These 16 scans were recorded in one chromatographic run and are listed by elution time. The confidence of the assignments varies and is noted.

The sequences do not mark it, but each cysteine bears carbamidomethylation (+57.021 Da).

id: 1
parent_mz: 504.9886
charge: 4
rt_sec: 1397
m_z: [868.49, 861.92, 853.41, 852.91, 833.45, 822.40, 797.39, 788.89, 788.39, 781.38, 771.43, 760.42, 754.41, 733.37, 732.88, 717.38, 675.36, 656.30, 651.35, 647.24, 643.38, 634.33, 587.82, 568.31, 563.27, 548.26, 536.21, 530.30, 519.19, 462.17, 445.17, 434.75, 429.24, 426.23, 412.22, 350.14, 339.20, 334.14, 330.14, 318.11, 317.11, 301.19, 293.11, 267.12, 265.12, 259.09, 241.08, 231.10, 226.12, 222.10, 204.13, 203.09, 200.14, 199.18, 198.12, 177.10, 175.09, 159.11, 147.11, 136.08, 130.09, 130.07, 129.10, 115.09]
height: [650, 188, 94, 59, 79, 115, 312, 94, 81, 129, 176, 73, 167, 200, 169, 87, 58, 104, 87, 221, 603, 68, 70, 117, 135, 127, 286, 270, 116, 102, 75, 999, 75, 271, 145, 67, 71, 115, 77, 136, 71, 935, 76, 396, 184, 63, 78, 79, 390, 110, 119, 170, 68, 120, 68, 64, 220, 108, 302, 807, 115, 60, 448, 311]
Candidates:
  MYEEYQRQEEENIKK - very likely, 90%
Mods: none
Theoretical neutral mass: 2015.9259 Da
Intensity explained: 24%
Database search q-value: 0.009
Peak annotations:
* 129.10 = y1-H2O
* 130.09 = y1-NH3
* 136.08 = immonium Y
* 147.11 = y1
* 267.12 = a2
* 651.35 = y10++
* 732.88 = y11++
* 733.37 = y11++ 13C
* 760.42 = y6
* 788.89 = y12-NH3++
* 853.41 = y13-NH3++
* 861.92 = y13++
Probable second peptide in the scan: MADSGGQPQLTQPGK/3 at m/z 505.58, with b2 203.09, y2 204.13, y3 301.19, b3 318.11, y4 429.24, b5 462.17, b6 519.19, y5 530.30, y6 643.38, y8 868.49

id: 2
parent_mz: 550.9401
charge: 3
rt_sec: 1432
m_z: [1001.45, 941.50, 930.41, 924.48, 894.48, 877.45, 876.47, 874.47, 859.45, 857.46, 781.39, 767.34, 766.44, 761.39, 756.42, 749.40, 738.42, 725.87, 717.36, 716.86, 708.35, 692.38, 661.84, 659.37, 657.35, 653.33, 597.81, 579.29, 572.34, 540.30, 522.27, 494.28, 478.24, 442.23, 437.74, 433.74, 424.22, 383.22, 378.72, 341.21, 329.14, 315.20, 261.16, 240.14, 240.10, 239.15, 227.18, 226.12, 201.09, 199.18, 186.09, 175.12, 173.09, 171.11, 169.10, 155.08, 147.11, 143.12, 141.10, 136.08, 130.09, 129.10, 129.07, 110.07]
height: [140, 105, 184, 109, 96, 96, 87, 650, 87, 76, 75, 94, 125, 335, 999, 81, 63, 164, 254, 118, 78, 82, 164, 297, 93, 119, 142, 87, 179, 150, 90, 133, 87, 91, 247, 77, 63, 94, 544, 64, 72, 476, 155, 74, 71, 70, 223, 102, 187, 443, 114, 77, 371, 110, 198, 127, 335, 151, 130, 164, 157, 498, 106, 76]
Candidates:
  AEQQDSGRLYLENK - very likely, 90%
Mods: none
Theoretical neutral mass: 1649.8009 Da
Intensity explained: 27%
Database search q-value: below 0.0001
Peak annotations:
* 129.10 = y1-H2O
* 130.09 = y1-NH3
* 136.08 = immonium Y
* 147.11 = y1
* 173.09 = a2
* 201.09 = b2
* 261.16 = y2
* 329.14 = b3
* 540.30 = y9++
* 597.81 = y10++
* 653.33 = y11-NH3++
* 661.84 = y11++
* 716.86 = y12-H2O++
* 717.36 = y12-NH3++
* 725.87 = y12++
Probable second peptide in the scan: QKGPQGLGQPSGSLPAK/3 at m/z 550.64, with y3 315.20, y6 572.34, y7 659.37, y8 756.42, b9 894.48, y10 941.50

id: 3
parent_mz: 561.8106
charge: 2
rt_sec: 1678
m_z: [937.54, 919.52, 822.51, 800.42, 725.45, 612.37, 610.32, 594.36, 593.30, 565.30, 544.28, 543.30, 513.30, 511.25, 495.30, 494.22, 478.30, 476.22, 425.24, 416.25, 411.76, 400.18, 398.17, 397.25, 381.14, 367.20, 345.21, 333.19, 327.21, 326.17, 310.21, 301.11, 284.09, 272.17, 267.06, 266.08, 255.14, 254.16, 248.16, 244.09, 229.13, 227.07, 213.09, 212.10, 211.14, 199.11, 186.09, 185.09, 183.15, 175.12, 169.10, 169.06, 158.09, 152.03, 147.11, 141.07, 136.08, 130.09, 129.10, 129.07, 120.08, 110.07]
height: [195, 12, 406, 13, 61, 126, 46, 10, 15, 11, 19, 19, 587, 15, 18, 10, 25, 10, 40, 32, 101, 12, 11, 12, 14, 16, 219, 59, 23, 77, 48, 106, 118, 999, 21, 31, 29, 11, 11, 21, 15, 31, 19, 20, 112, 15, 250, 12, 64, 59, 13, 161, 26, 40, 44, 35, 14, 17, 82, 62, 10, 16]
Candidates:
  GQDPLVPAPTK - near certain, 99%
Mods: none
Theoretical neutral mass: 1121.6081 Da
Intensity explained: 67%
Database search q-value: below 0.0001
Peak annotations:
* 129.10 = y1-H2O
* 130.09 = y1-NH3
* 147.11 = y1
* 158.09 = a2
* 169.06 = b2-NH3
* 169.10 = internal PA
* 183.15 = internal PL-CO
* 185.09 = internal DP-CO
* 186.09 = b2
* 199.11 = internal PT
* 211.14 = internal PL
* 213.09 = internal DP
* 244.09 = internal QD
* 248.16 = y2
* 284.09 = b3-NH3
* 301.11 = b3
* 310.21 = internal PLV
* 326.17 = internal DPL
* 327.21 = y3-H2O
* 345.21 = y3
* 367.20 = internal PAPT
* 381.14 = b4-NH3
* 398.17 = b4
* 411.76 = y8++
* 416.25 = y4
* 425.24 = internal DPLV
* 478.30 = internal PLVPA
* 494.22 = b5-NH3
* 495.30 = y5-H2O
* 511.25 = b5
* 513.30 = y5
* 594.36 = y6-H2O
* 610.32 = b6
* 612.37 = y6
* 725.45 = y7
* 822.51 = y8
* 919.52 = y9-H2O
* 937.54 = y9

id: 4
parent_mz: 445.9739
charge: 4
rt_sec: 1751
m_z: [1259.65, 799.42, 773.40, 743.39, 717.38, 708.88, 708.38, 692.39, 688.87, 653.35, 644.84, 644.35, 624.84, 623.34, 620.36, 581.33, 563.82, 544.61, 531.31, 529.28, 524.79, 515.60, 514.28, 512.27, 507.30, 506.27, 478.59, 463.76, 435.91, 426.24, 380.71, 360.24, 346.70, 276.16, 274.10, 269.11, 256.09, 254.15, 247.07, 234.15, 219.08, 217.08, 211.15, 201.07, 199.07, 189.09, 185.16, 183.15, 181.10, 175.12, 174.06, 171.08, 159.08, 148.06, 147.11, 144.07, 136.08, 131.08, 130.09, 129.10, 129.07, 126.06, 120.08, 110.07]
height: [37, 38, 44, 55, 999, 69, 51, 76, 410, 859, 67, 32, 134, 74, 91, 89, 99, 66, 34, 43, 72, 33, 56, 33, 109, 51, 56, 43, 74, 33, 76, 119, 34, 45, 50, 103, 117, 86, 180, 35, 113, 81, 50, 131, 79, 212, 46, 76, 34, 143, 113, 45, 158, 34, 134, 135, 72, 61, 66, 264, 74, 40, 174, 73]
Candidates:
  MDTGAGSIREAGGAFGKR - near certain, 99%
Mods: none
Theoretical neutral mass: 1779.8686 Da
Intensity explained: 67%
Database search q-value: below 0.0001
Peak annotations:
* 120.08 = immonium F
* 129.07 = internal GA
* 131.08 = internal TG-CO
* 159.08 = internal TG
* 175.12 = y1
* 189.09 = internal DT-CO
* 199.07 = internal DT-H2O
* 217.08 = internal DT
* 219.08 = a2
* 247.07 = b2
* 254.15 = y4++
* 256.09 = internal DTG-H2O
* 274.10 = internal DTG
* 346.70 = y7++
* 360.24 = y3
* 435.91 = y13+++
* 478.59 = y15+++
* 507.30 = y4
* 512.27 = y16+++
* 524.79 = y10++
* 581.33 = y11++
* 624.84 = y12++
* 644.35 = y13-H2O++
* 644.84 = y13-NH3++
* 653.35 = y13++
* 688.87 = y14++
* 692.39 = y7
* 708.38 = y15-H2O++
* 708.88 = y15-H2O++ 13C
* 717.38 = y15++

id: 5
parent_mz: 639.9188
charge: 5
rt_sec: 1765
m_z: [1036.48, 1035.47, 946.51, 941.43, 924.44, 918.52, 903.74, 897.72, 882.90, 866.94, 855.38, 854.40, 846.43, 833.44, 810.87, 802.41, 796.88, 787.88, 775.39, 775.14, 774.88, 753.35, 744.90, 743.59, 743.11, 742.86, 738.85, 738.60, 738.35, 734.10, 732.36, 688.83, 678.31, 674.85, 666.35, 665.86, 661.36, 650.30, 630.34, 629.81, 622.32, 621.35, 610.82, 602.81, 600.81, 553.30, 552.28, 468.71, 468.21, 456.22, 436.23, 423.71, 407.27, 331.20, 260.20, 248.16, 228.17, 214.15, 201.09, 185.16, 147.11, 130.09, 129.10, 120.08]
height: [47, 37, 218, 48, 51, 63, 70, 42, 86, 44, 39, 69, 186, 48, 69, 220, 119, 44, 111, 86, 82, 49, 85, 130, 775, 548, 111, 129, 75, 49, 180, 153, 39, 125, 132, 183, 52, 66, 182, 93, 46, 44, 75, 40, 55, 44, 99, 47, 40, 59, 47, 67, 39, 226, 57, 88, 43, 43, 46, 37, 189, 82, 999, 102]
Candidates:
  VKPPRPRAPESDTGDEDQDQERDAVFLK - very likely, 90%
Mods: none
Theoretical neutral mass: 3194.5592 Da
Intensity explained: 38%
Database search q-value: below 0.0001
Peak annotations:
* 120.08 = immonium F
* 129.10 = y1-H2O
* 130.09 = y1-NH3
* 147.11 = y1
* 228.17 = b2
* 260.20 = y2
* 407.27 = y3
* 553.30 = y9++
* 610.82 = y10++
* 665.86 = b12++
* 674.85 = y11++
* 732.36 = y12++
* 744.90 = b14++
* 787.88 = y13-H2O++
* 796.88 = y13++
* 802.41 = b15++
* 854.40 = y14++
* 866.94 = b16++
* 882.90 = y15++
* 924.44 = b17++

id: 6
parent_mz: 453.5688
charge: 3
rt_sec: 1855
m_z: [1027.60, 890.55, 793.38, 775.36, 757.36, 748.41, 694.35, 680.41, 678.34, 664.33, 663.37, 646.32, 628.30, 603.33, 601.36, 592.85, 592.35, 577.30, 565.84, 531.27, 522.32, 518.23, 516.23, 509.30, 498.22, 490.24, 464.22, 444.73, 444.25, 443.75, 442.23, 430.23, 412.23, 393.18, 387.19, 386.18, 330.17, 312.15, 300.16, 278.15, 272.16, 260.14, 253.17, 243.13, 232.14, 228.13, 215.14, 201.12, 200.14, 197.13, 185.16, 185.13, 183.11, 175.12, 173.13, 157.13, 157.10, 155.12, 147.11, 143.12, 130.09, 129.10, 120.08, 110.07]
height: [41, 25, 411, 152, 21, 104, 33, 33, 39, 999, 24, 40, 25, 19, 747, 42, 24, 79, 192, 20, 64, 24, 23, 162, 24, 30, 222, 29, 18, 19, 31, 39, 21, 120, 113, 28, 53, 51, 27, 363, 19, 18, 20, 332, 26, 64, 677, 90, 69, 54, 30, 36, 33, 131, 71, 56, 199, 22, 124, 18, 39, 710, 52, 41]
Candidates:
  DNRIEQLDEVK - very likely, 90%
Mods: none
Theoretical neutral mass: 1357.6838 Da
Intensity explained: 13%
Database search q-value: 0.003
Peak annotations:
* 129.10 = y1-H2O
* 130.09 = y1-NH3
* 147.11 = y1
* 386.18 = b3
* 603.33 = y5
* 628.30 = b5
Probable second peptide in the scan: LESIADMK/2 at m/z 453.73, with b2 243.13, y2 278.15, b3 330.17, y3 393.18, y4 464.22, y5 577.30, y6 664.33, y7 793.38

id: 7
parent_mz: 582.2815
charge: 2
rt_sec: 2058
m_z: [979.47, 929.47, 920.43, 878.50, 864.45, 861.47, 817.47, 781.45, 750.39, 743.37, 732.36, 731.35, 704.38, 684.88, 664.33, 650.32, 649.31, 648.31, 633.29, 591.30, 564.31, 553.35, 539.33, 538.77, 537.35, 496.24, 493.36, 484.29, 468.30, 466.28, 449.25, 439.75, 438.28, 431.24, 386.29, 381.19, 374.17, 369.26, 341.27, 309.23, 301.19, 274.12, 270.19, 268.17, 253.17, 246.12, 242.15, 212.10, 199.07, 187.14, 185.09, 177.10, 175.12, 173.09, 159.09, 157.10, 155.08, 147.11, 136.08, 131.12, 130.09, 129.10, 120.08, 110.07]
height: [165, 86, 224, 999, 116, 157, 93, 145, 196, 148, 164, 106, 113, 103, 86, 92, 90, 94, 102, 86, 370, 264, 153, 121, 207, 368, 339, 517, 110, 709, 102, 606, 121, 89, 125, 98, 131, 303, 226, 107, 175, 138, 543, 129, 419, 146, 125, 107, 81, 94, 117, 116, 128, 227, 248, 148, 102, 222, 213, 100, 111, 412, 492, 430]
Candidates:
  SPDSLEFSPGK - very likely, 90%
Mods: none
Theoretical neutral mass: 1162.5506 Da
Intensity explained: 16%
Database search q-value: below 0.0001
Peak annotations:
* 120.08 = immonium F
* 129.10 = y1-H2O
* 130.09 = y1-NH3
* 147.11 = y1
* 157.10 = a2
* 185.09 = b2
* 301.19 = y3
* 538.77 = y10++
* 664.33 = y6
* 864.45 = y8
* 979.47 = y9

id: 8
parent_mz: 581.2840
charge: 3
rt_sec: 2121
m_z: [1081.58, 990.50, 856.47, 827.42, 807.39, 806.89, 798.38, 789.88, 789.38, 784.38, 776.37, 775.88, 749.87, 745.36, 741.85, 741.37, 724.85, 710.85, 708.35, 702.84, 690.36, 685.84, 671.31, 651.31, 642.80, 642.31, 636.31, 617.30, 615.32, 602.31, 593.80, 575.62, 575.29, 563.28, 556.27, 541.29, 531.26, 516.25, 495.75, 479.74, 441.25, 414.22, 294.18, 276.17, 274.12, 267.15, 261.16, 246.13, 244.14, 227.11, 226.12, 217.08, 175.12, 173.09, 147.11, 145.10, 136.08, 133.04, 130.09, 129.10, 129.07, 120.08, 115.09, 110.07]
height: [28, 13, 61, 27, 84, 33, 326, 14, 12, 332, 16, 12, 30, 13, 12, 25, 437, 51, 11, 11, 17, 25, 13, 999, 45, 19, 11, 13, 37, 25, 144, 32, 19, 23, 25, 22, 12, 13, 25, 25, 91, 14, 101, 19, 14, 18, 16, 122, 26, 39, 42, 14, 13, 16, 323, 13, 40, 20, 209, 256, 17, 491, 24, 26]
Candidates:
  CLTDGNPQPHFTINK - very likely, 90%
Mods: only the fixed ones
Theoretical neutral mass: 1740.8254 Da
Intensity explained: 32%
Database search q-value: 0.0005
Peak annotations:
* 110.07 = immonium H
* 120.08 = immonium F
* 129.10 = y1-H2O
* 130.09 = y1-NH3
* 133.04 = a1
* 147.11 = y1
* 246.13 = a2
* 261.16 = y2
* 274.12 = b2
* 541.29 = y9++
* 708.35 = internal PQPHFT
* 856.47 = y7
* 1081.58 = y9

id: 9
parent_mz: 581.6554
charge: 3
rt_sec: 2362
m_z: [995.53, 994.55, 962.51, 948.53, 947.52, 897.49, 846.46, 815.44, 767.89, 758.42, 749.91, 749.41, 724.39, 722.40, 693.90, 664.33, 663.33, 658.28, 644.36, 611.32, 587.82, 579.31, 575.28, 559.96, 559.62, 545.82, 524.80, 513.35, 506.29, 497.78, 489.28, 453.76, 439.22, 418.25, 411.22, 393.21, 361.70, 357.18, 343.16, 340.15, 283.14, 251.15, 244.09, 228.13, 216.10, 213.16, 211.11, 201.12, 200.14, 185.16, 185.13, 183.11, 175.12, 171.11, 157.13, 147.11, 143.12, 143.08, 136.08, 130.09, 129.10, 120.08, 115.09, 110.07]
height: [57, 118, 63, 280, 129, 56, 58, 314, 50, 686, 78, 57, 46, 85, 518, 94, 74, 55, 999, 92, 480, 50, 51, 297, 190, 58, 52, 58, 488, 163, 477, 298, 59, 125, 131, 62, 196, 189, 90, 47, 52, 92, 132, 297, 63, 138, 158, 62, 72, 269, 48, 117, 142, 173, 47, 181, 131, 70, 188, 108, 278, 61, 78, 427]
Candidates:
  LNEVLYPPLRSSQAR - near certain, 99%
Mods: none
Theoretical neutral mass: 1741.9475 Da
Intensity explained: 53%
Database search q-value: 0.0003
Peak annotations:
* 136.08 = immonium Y
* 175.12 = y1
* 185.16 = internal VL-CO
* 200.14 = a2
* 211.11 = b2-NH3
* 213.16 = internal VL
* 216.10 = internal SQ
* 228.13 = b2
* 244.09 = internal NE
* 340.15 = b3-NH3
* 343.16 = internal NEV
* 357.18 = b3
* 497.78 = y9-NH3++
* 506.29 = y9++
* 579.31 = y10-NH3++
* 587.82 = y10++
* 644.36 = y11++
* 693.90 = y12++
* 749.41 = b13++
* 749.91 = y13-NH3++
* 758.42 = y13++
* 815.44 = y14++
* 897.49 = y8-NH3
* 994.55 = y9-NH3

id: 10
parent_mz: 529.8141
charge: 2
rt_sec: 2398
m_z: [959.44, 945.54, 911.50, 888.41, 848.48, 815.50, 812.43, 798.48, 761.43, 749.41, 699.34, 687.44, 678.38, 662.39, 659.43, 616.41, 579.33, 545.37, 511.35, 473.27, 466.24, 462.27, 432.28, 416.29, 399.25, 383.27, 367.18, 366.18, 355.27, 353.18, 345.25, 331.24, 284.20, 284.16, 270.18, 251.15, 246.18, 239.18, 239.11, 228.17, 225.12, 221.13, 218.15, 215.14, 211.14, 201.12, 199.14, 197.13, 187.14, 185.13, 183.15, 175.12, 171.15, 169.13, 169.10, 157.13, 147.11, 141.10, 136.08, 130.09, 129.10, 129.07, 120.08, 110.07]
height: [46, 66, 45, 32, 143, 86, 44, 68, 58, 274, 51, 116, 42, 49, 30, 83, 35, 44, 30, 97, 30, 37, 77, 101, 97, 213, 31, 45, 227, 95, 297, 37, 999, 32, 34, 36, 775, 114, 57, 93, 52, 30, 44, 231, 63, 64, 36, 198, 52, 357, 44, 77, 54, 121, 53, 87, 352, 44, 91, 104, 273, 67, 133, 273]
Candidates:
  LPVSSLSISR - very likely, 90%
Mods: none
Theoretical neutral mass: 1057.6132 Da
Intensity explained: 11%
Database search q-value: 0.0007
Peak annotations:
* 175.12 = y1
* 183.15 = a2
* 211.14 = b2
* 462.27 = y4
* 473.27 = y9++
* 662.39 = y6
* 749.41 = y7
* 848.48 = y8
* 945.54 = y9
Probable second peptide in the scan: EIQAALTLAK/2 at m/z 529.31, with y1 147.11, y2 218.15, y3 331.24, y4 432.28, y5 545.37, y6 616.41, y7 687.44, y8 815.50

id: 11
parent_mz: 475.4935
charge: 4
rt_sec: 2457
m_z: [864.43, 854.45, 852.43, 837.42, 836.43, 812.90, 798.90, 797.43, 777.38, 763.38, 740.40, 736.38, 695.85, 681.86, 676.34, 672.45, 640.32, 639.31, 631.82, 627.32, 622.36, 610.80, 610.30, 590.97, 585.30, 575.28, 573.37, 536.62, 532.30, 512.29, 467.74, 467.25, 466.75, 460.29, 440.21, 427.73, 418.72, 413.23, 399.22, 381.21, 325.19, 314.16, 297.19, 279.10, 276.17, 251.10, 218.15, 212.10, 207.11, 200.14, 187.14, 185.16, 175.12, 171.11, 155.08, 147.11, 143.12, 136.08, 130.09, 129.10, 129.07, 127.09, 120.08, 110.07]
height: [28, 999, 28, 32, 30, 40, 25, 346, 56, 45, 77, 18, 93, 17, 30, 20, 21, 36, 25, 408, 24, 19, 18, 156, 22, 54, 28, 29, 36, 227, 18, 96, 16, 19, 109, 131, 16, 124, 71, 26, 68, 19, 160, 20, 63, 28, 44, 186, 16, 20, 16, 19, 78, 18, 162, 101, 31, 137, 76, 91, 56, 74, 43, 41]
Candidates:
  GAYRDCLGRLDLQYAK - near certain, 99%
Mods: only the fixed ones
Theoretical neutral mass: 1897.9469 Da
Intensity explained: 18%
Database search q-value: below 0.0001
Peak annotations:
* 129.07 = b2
* 129.10 = y1-H2O
* 130.09 = y1-NH3
* 136.08 = immonium Y
* 147.11 = y1
* 200.14 = y2-H2O
* 218.15 = y2
* 381.21 = y3
* 532.30 = y9++
* 536.62 = y13+++
* 590.97 = y14+++
* 622.36 = y5
* 639.31 = b11++
* 695.85 = b12++

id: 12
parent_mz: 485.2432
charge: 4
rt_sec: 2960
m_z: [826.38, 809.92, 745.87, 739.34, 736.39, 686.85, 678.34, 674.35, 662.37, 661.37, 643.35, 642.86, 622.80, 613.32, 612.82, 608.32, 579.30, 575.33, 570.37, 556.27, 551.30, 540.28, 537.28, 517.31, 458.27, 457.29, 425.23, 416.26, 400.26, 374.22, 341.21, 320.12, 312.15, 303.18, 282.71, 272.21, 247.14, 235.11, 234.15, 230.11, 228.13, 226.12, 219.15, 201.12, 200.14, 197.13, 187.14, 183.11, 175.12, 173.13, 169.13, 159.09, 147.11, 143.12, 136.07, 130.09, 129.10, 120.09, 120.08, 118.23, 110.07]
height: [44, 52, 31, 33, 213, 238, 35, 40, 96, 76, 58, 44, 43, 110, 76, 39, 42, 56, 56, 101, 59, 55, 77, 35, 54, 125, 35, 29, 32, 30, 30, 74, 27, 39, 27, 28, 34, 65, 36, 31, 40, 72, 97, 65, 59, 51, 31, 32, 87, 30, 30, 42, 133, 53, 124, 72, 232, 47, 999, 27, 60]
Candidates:
  FGDFVWRSEDELGPRK - very likely, 90%
Mods: none
Theoretical neutral mass: 1936.9432 Da
Intensity explained: 51%
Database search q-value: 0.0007
Peak annotations:
* 120.08 = immonium F
* 129.10 = y1-H2O
* 130.09 = y1-NH3
* 147.11 = y1
* 159.09 = immonium W
* 219.15 = internal FV-CO
* 247.14 = internal FV
* 320.12 = b3
* 457.29 = y4
* 540.28 = y13+++
* 570.37 = y5
* 686.85 = y11++
* 736.39 = y12++
* 809.92 = y13++

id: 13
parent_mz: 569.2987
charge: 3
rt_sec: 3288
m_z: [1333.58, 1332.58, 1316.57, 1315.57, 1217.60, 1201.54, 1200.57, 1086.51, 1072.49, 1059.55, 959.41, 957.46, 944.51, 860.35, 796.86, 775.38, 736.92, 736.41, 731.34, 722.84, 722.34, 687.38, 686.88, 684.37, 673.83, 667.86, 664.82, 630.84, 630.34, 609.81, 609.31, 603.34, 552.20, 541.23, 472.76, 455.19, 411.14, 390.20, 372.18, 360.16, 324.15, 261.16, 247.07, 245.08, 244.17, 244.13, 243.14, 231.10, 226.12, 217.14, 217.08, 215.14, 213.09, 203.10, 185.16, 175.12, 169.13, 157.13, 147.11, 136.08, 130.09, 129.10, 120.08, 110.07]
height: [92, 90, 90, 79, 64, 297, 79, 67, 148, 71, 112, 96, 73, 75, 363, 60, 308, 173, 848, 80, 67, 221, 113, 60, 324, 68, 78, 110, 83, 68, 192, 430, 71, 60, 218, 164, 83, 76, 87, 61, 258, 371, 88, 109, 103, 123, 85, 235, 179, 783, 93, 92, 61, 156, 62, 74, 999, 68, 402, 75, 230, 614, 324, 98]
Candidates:
  EELEPMVFREVTVK - toss-up, 60%
  other - toss-up, 40%
Peak annotations:
* 120.08 = immonium F
* 129.10 = y1-H2O
* 130.09 = y1-NH3
* 147.11 = y1
* 215.14 = y4-NH3++
* 231.10 = a2
* 603.34 = y10++
* 667.86 = y11++
* 722.34 = b12-NH3++

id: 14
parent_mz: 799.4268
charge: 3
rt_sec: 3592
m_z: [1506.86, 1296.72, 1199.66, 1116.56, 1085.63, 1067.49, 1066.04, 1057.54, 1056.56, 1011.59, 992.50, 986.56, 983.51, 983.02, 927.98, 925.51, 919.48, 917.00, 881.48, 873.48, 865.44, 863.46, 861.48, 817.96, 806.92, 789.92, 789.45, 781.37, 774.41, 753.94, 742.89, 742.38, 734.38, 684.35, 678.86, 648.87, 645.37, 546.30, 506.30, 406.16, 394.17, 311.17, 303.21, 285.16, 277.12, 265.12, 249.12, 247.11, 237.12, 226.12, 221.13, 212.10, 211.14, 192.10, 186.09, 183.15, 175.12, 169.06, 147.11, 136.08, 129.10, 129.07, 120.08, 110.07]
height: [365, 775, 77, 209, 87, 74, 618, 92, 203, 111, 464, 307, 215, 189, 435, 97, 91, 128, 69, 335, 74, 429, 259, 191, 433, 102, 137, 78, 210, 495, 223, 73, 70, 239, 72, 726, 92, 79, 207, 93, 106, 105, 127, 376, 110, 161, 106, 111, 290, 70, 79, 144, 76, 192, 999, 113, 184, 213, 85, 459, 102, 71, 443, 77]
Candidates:
  GQVFDQSGAPLPNVIVEVQDRK - near certain, 99%
Mods: none
Theoretical neutral mass: 2395.2496 Da
Intensity explained: 56%
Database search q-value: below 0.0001
Peak annotations:
* 120.08 = immonium F
* 129.07 = internal GA
* 129.10 = y1-H2O
* 147.11 = y1
* 169.06 = b2-NH3
* 183.15 = internal PL-CO
* 186.09 = b2
* 211.14 = internal PL
* 212.10 = internal PN
* 226.12 = internal GAP
* 285.16 = b3
* 303.21 = y2
* 311.17 = internal PNV
* 546.30 = y4
* 645.37 = y5
* 648.87 = y11++
* 753.94 = y13++
* 774.41 = y6
* 789.45 = y14++
* 817.96 = y15++
* 861.48 = y16++
* 873.48 = y7
* 917.00 = y17-NH3++
* 925.51 = y17++
* 983.02 = y18++
* 986.56 = y8
* 1056.56 = y19++
* 1085.63 = y9
* 1116.56 = b21-H2O++
* 1199.66 = y10
* 1296.72 = y11
* 1506.86 = y13

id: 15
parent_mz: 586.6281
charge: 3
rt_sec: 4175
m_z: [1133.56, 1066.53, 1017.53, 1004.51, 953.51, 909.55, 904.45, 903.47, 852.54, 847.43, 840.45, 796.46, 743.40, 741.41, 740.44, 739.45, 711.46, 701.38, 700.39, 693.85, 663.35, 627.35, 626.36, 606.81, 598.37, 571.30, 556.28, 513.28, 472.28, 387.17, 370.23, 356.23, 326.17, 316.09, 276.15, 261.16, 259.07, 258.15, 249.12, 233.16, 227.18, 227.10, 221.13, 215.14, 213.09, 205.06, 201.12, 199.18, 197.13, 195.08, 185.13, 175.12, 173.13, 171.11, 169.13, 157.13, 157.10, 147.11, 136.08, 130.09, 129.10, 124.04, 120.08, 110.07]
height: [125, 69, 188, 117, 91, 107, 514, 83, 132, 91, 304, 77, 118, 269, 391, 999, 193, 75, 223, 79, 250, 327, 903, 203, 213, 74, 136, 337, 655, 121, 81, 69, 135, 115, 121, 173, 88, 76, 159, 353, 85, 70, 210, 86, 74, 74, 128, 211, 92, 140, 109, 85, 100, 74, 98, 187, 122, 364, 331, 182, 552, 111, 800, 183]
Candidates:
  EM[Oxidation]GVIAAMRDGFGFIK - very likely, 90%
Mods: oxidation on M2
Theoretical neutral mass: 1756.8640 Da
Intensity explained: 22%
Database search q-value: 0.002
Peak annotations:
* 120.08 = immonium F
* 129.10 = y1-H2O
* 130.09 = y1-NH3
* 147.11 = y1
* 213.09 = b2-CH4SO
* 259.07 = b2-H2O
* 316.09 = b3-H2O
* 571.30 = y10++
* 606.81 = y11++
* 663.35 = y12++
* 741.41 = y14++
Probable second peptide in the scan: GRDLAILLGM[Oxidation]LDPVEK/3 at m/z 585.99, with y2 276.15, y4 472.28, b5 513.28, b6 626.36, b7 739.45, y7 847.43, y8 904.45, b9 909.55, y9 1017.53

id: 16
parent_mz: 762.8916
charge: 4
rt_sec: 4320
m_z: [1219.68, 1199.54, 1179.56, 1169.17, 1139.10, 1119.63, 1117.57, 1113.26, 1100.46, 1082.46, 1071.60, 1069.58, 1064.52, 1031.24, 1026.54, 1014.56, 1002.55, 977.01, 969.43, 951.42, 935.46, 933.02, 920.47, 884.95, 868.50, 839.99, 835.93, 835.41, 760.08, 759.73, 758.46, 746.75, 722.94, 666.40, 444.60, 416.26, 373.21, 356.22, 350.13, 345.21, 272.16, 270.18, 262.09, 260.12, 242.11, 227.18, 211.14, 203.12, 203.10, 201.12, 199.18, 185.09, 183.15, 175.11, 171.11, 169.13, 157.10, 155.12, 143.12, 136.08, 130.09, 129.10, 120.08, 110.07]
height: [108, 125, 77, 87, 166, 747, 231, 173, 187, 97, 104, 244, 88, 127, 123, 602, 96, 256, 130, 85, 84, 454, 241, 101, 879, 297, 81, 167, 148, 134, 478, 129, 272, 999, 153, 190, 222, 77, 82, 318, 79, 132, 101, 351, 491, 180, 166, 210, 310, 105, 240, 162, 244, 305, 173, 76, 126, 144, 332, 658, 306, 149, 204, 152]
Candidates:
  LLEVSDDPQVLAVAAHDVGEYVRHYPR - very likely, 90%
Mods: none
Theoretical neutral mass: 3047.5465 Da
Intensity explained: 17%
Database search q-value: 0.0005
Peak annotations:
* 110.07 = immonium H
* 136.08 = immonium Y
* 199.18 = a2
* 227.18 = b2
* 356.22 = b3
* 759.73 = y20+++
* 835.41 = y14++
* 884.95 = y15++
* 920.47 = y16++
* 977.01 = y17++
* 1026.54 = y18++
* 1139.10 = y20++

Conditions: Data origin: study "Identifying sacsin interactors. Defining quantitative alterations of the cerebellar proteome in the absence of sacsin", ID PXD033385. Organisms in this study: Homo sapiens and Mus musculus. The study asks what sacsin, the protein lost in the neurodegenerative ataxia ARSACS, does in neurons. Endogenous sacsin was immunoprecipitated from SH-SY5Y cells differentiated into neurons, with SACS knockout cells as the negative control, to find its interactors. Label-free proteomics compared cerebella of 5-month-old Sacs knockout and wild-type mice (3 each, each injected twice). Sample conditions: strain: C57BL/6; material: cerebellum; genotype: wild type; extract: whole tissue lysate (8 M urea); method: Orbitrap Exploris 480. Digestion was done with trypsin. The fragmentation method was HCD.